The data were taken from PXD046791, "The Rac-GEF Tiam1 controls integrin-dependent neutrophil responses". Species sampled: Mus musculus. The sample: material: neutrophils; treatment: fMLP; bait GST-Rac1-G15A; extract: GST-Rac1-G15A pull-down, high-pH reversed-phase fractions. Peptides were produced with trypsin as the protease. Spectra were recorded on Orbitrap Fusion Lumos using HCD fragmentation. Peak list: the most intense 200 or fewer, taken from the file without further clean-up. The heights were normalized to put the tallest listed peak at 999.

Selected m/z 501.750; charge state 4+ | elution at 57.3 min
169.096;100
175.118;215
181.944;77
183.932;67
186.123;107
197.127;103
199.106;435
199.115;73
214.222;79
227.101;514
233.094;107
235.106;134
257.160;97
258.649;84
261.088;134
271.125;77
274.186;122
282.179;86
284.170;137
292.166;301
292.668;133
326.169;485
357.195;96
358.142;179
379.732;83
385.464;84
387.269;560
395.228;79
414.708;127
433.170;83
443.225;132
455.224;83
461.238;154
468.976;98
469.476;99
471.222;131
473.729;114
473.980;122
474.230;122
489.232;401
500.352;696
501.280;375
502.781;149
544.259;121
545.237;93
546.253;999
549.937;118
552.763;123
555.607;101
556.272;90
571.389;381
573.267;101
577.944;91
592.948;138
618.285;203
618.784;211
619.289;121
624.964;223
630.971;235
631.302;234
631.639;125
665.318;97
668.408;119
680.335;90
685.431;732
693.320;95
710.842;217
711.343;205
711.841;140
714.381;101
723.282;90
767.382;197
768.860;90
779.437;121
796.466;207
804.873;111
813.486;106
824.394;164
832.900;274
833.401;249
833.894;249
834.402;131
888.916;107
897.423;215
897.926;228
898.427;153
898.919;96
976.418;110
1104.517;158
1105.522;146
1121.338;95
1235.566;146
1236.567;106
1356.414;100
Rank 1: LPEMLK[Carbamidomethyl]MFEDRLC[Carbamidomethyl]HK (prob. 90%)
Elemental formula: C87H142N24O24S3
Theoretical neutral mass: 2002.9791 Da
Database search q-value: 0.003
From protein: Glutathione S-transferase class-mu 26 kDa isozyme (P08515)
Residues: 126-140
Organism: Schistosoma japonicum
Measured neutral mass: 2002.971 Da
Order not shown by the fragments: F8-E9, R11-C13, H14-K15
Annotation: 284.170 y2, 357.195 y5++, 414.708 y6++, 1104.517 y8, 552.763 y8++, 1235.566 y9, 618.285 y9++, 710.842 y10++, 474.230 y10+++, 767.382 y11++, 832.900 y12++, 555.607 y12+++, 897.423 y13++, 630.971 y14+++, 471.222 b4, 824.394 y12-NH3++, 888.916 y13-NH3++, 358.142 internal PEM, 618.784 y9++ isotope, 619.289 y9++ 2nd isotope, 631.302 y14+++ isotope, 631.639 y14+++ 2nd isotope, 711.343 y10++ isotope, 711.841 y10++ 2nd isotope, 833.401 y12++ isotope, 897.926 y13++ isotope, 898.427 y13++ 2nd isotope, 1105.522 y8 isotope, 1236.567 y9 isotope